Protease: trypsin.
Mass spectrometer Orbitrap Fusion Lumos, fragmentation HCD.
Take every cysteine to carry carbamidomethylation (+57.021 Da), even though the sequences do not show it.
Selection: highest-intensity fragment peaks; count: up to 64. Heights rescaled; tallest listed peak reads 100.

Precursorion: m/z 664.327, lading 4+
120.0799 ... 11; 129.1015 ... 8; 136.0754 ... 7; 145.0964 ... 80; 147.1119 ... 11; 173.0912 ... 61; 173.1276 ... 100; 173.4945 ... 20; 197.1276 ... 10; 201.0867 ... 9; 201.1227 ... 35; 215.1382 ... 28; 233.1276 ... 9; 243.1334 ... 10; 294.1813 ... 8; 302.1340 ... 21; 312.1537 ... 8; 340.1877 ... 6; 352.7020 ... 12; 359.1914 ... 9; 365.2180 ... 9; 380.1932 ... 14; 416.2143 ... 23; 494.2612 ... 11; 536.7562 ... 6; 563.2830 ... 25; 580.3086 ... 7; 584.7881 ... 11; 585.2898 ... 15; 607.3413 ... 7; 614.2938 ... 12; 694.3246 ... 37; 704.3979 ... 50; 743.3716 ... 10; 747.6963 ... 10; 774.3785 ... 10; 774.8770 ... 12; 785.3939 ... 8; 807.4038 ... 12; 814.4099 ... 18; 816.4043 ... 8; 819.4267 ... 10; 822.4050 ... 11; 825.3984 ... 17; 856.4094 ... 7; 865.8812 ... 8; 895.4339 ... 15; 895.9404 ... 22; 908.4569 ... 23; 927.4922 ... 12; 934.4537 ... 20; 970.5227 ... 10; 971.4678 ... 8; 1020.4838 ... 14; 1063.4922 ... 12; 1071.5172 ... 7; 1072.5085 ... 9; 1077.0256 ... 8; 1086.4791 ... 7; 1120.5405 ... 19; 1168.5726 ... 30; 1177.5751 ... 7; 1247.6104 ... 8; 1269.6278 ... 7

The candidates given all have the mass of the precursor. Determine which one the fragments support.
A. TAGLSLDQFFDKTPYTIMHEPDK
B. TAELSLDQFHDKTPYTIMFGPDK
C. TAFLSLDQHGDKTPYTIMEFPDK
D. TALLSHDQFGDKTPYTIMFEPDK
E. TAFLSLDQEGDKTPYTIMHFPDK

TAELSLDQFHDKTPYTIMFGPDK, labeled B. How many b and y ions does each candidate match? 3 for A, 17 for B, 3 for C, 3 for D and 4 for E.

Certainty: 0.99
Peak labels: 173.1276 [int(LS-CO)], 145.0964 [a2], 173.0912 [b2], 694.3246 [y6], 201.1227 [int(LS)], 1168.5726 [y10], 215.1382 [int(TI)], 563.2830 [y5], 908.4569 [y8], 416.2143 [y4], 302.1340 [b3], 1120.5405 [y19 2+], 825.3984 [y14 2+], 585.2898 [y10 2+ iso1], 1020.4838 [y17 2+], 807.4038 [y7], 584.7881 [y10 2+], 147.1119 [y1], 120.0799 [imm F], 243.1334 [int(EL)], 197.1276 [int(TI-H2O)], 201.0867 [int(AE)], 359.1914 [y3], 129.1015 [y1-H2O], 816.4043 [y14-H2O 2+], 1077.0256 [y18 2+], 1269.6278 [y11], 136.0754 [imm Y], 1071.5172 [y9]